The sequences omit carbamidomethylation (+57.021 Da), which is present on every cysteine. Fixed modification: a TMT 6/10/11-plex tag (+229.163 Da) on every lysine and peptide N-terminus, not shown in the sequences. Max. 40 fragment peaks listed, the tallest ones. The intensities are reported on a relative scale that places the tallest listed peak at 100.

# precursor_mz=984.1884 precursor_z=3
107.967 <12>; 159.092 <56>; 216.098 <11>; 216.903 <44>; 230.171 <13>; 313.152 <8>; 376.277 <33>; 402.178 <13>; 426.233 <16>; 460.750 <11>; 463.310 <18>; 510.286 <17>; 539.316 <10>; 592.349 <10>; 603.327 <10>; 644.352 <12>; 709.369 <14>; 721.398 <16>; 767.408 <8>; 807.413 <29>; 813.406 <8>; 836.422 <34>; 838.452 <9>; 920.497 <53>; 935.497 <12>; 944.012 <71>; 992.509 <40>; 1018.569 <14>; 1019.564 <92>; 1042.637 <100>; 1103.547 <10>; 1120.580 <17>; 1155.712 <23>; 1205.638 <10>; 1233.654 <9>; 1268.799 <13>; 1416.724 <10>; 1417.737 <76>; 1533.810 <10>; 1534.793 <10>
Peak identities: b7+ (1019.564), y11+ (1417.737), immonium W (159.092), b6+ (920.497), y7+ (992.509), y5+ (836.422), y1+ (376.277), b5+ (807.413), y2+ (463.310), y8+ (1120.580), y4+ (721.398), SQLP internal (426.233), y11++ (709.369), WSQ internal (402.178), whole tag (230.171), y6+ (935.497), b4+ (644.352), SQ internal (216.098), y3+ (592.349), y8-NH3+ (1103.547), b8+ (1205.638), b11+ (1533.810), y9+ (1233.654)
Likeliest peptide: GN[Deamidated]EIYLVWSQLPSLQGVDEESK (strong)
Modified residues: deamidation on N2
Elemental formula: C127[13C]8H210N28[15N]2O43
Calculated monoisotopic mass: 2949.5377 Da
Error: +1.9 ppm
Intensity explained: 62%
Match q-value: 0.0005
Source protein: Prolactin (Prl, P01237)
Location: 170-191
Species: Rattus norvegicus
Measured neutral mass: 2949.543 Da

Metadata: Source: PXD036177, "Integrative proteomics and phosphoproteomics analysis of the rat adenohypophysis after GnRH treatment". The material is from Rattus norvegicus. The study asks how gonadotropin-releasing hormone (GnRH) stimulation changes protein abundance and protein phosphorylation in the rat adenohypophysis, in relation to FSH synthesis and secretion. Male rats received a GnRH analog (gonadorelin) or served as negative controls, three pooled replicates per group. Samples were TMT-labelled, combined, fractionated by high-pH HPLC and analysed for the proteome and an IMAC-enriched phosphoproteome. Conditions of this sample: material: adenohypophysis; multiplexed conditions: negative control and GnRH (gonadorelin) treated. The protease used was trypsin. The spectra come from Q Exactive HF, and fragmentation was by HCD.